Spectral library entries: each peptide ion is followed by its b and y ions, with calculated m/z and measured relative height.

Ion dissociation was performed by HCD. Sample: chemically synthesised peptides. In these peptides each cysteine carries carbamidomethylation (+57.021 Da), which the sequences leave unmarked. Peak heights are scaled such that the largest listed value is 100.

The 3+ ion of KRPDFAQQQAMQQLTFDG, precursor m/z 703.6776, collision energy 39
585.804:100 "b10(2+)"
191.066:74 "y2"
497.283:54 "b4"
843.447:50 "b7"
486.257:47 "b8(2+)"
285.203:38 "b2"
971.506:32 "b8"
651.325:27 "b11(2+)"
422.227:26 "b7(2+)"
550.286:26 "b9(2+)"
338.135:24 "y3"
1170.601:19 "b10"
1301.642:17 "b11"
644.352:17 "b5"
1099.564:17 "b9"
779.383:13 "b13(2+)"

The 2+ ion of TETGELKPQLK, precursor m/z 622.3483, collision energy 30
507.303:100 "y9(2+)"
231.098:79 "b2"
485.308:73 "y4"
1013.599:51 "y9"
912.551:29 "y8"
726.487:25 "y6"
147.113:23 "y1"
571.824:16 "y10(2+)"
456.779:14 "y8(2+)"
332.145:12 "b3"
260.197:12 "y2"
518.209:8 "b5"
631.293:7 "b6"
984.500:7 "b9"
855.530:7 "y7"
1097.584:5 "b10"
389.167:2 "b4"

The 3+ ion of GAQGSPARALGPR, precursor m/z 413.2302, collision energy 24
491.283:100 "y10(2+)"
555.312:53 "y11(2+)"
419.256:16 "y8(2+)"
129.066:11 "b2"
462.772:10 "y9(2+)"
329.193:4 "y3"
370.730:3 "y7(2+)"
257.124:3 "b3"
513.314:1 "y5"
442.277:1 "y4"
335.211:1 "y6(2+)"
314.146:1 "b4"
272.172:1 "y2"
175.119:1 "y1"
401.178:1 "b5"
221.642:1 "y4(2+)"
532.286:1 "b12(2+)"
165.100:1 "y3(2+)"

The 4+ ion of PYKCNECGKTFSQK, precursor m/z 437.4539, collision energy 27
550.585:100 "y13(3+)"
679.795:35 "y11(2+)"
362.203:34 "y3"
569.244:33 "b9(2+)"
509.272:32 "y4"
478.237:32 "y8(2+)"
496.231:29 "y12(3+)"
610.320:26 "y5"
147.113:18 "y1"
413.515:11 "b10(3+)"
305.663:10 "y5(2+)"
453.532:9 "y11(3+)"
261.123:9 "b2"
542.758:9 "y9(2+)"
549.249:9 "b4"
599.780:8 "y10(2+)"
396.671:7 "b6(2+)"
491.548:7 "b12(3+)"
743.842:6 "y12(2+)"
398.222:6 "y7(2+)"
462.537:5 "b11(3+)"
736.818:5 "b12(2+)"
663.292:4 "b5"
619.768:4 "b10(2+)"
389.218:4 "b3"
275.171:4 "y2"
476.686:4 "b7(2+)"
505.197:4 "b8(2+)"
795.436:4 "y7"
255.140:3 "y4(2+)"
379.832:3 "b9(3+)"
792.334:3 "b6"
1009.387:3 "b8"
195.113:2 "b3(2+)"
693.302:2 "b11(2+)"
332.150:2 "b5(2+)"
369.711:2 "y6(2+)"
952.365:1 "b7"
955.467:1 "y8"
738.414:1 "y6"
319.160:1 "y8(3+)"

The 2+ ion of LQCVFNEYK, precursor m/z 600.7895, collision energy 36
700.330:100 "y5"
959.429:98 "y7"
310.176:85 "y2"
242.150:81 "b2"
553.262:59 "y4"
799.398:43 "y6"
147.113:29 "y1"
439.219:24 "y3"
402.181:20 "b3"
1087.488:3 "y8"

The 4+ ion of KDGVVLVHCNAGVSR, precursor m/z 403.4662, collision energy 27
418.241:100 "y4"
561.790:92 "b10(2+)"
262.151:81 "y2"
400.219:42 "b4"
361.219:41 "y3"
450.709:36 "y8(2+)"
499.287:33 "b5"
244.129:23 "b2"
763.352:21 "y7"
556.785:20 "y10(2+)"
500.243:18 "y9(2+)"
175.119:16 "y1"
504.768:15 "b9(2+)"
625.819:13 "b12(2+)"
603.321:11 "y6"
612.372:9 "b6"
489.278:8 "y5"
597.308:8 "b11(2+)"
711.440:8 "b7"
424.753:7 "b8(2+)"
848.499:6 "b8"
398.541:4 "b11(3+)"
900.410:4 "y8"
301.151:2 "b3"
181.113:2 "y3(2+)"
606.319:2 "y11(2+)"

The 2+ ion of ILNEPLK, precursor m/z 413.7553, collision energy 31
357.250:100 "y3"
713.419:70 "y6"
600.335:65 "y5"
147.113:18 "y1"
227.175:12 "b2"
486.292:8 "y4"
260.197:7 "y2"
567.314:3 "b5"
341.218:2 "b3"
470.261:1 "b4"

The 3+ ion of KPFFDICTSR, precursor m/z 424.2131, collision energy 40
175.119:100 "y1"
363.199:50 "y3"
523.229:49 "y4"
635.319:30 "b5"
262.151:23 "y2"
226.155:18 "b2"
373.223:16 "b3"
636.313:15 "y5"
520.292:10 "b4"
748.403:3 "b6"
262.118:3 "y4(2+)"

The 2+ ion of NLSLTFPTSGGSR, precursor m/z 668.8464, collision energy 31
661.326:100 "y7"
909.442:69 "y9"
1109.559:51 "y11"
808.395:49 "y8"
228.134:37 "b2"
1022.527:31 "y10"
315.166:14 "b3"
529.298:5 "b5"
564.274:4 "y6"
175.119:4 "y1"
331.167:3 "y7(2+)"
463.226:3 "y5"
404.701:2 "y8(2+)"
428.250:2 "b4"
676.366:1 "b6"
376.194:1 "y4"
319.172:1 "y3"